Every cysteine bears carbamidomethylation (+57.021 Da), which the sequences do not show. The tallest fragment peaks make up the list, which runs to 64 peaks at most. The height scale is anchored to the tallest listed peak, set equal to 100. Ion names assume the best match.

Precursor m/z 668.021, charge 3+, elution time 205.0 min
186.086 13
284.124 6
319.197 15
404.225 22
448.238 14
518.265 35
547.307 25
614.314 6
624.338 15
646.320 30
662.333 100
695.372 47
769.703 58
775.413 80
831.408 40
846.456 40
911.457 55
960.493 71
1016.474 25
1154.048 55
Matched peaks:
y3 +ATK: 319.197
y4 +E: 448.238
y5 +V: 547.307
y6 +D: 662.333
y7 +L: 775.413
y8 +A: 846.456
y9 +N: 960.493
b6: 624.338
b7 +A: 695.372
b9-H2O: 911.457
NA internal: 186.086
PAD internal: 284.124
Best match: VPADIQAFSLNALDVEATK
Posterior probability: 99%
Could also be: -
PTMs: none; Explained intensity: 64%; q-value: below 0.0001; Measured neutral mass: 2001.041 Da

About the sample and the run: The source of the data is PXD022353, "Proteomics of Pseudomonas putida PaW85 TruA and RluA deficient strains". Taxonomy: Pseudomonas putida KT2440. Proteolysis: trypsin. Measurements were performed with LTQ Orbitrap XL as the instrument.